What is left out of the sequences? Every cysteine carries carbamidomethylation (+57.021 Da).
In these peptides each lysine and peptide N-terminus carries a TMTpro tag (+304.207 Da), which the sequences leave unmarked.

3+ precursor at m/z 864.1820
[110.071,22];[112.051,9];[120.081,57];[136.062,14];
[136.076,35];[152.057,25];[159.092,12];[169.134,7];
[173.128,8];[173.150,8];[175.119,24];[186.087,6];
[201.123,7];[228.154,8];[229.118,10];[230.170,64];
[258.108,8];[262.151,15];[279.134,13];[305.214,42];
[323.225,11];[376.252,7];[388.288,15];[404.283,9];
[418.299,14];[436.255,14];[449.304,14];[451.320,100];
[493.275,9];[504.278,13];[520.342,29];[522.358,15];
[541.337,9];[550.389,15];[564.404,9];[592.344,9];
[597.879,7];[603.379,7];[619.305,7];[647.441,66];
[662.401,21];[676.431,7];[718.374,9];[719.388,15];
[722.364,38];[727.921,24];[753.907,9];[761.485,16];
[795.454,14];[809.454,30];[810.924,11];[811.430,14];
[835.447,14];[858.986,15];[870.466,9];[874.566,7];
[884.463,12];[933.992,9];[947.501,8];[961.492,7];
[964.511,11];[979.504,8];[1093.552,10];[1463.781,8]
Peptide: MGVGKLEMYVLNPVK
Probability correct: 0.99
Other contenders: -
Modifications: only the fixed ones
Molecular formula: C100[13C]21H203N21[15N]6O29S2
Calculated mass: 2589.5208 Da
Precursor error: +1.3 ppm
Backbone bonds with an ion: 13 of 14
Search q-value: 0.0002
From protein: Microtubule-associated protein 1B (MAP1B, P46821)
Location: 415-429
Organism: Homo sapiens
Stretches of unproven order: G4-K5
Ion assignments:
[110.071,22] [?];[112.051,9] [?];[120.081,57] [?];[136.062,14] [?];
[136.076,35] [imm Y];[152.057,25] [?];[159.092,12] [?];[169.134,7] [?];
[173.128,8] [?];[173.150,8] [?];[175.119,24] [?];[186.087,6] [?];
[201.123,7] [?];[228.154,8] [?];[229.118,10] [?];[230.170,64] [?];
[258.108,8] [?];[262.151,15] [?];[279.134,13] [?];[305.214,42] [tag ion];
[323.225,11] [?];[376.252,7] [?];[388.288,15] [?];[404.283,9] [?];
[418.299,14] [?];[436.255,14] [b1];[449.304,14] [?];[451.320,100] [y1];
[493.275,9] [b2];[504.278,13] [?];[520.342,29] [?];[522.358,15] [?];
[541.337,9] [b5++];[550.389,15] [y2];[564.404,9] [?];[592.344,9] [b3];
[597.879,7] [b6++];[603.379,7] [?];[619.305,7] [?];[647.441,66] [y3];
[662.401,21] [b7++];[676.431,7] [?];[718.374,9] [?];[719.388,15] [?];
[722.364,38] [?];[727.921,24] [b8++];[753.907,9] [?];[761.485,16] [y4];
[795.454,14] [?];[809.454,30] [b9++];[810.924,11] [?];[811.430,14] [?];
[835.447,14] [?];[858.986,15] [b10++];[870.466,9] [?];[874.566,7] [y5];
[884.463,12] [?];[933.992,9] [?];[947.501,8] [?];[961.492,7] [?];
[964.511,11] [?];[979.504,8] [?];[1093.552,10] [?];[1463.781,8] [?]

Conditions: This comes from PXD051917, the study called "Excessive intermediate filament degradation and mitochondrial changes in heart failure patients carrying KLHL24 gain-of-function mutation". Sample organism: Homo sapiens. For digestion, trypsin was used. Acquired on Orbitrap Exploris 480 with HCD.